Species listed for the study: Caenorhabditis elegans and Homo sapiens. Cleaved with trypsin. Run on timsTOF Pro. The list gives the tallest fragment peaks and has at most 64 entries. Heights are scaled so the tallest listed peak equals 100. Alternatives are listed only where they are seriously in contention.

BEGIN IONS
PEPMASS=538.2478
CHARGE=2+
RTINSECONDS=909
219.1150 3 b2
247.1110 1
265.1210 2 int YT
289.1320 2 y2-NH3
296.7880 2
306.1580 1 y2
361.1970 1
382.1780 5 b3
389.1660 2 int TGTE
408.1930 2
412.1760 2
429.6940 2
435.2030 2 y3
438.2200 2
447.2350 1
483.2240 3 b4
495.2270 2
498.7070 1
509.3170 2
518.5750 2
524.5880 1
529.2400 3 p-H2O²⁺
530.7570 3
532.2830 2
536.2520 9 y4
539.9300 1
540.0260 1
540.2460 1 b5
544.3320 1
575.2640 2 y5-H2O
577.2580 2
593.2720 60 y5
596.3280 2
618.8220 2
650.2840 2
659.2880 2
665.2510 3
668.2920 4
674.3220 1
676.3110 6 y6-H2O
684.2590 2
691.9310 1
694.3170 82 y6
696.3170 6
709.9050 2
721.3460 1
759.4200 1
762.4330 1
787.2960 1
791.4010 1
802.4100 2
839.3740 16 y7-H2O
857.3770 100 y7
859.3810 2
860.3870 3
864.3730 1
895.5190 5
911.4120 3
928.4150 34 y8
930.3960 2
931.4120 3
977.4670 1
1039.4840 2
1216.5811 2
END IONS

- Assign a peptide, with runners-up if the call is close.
  FAYTGTEMR
Confidence: 99%
Close rivals: n/a

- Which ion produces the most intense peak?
  The identity of the m/z 857.3770 peak is y7: the last 7 residues (YTGTEMR), charge 1+.

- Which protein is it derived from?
  Lys-63-specific deubiquitinase BRCC36 (BRCC3, P46736, Homo sapiens), residues 52 to 60.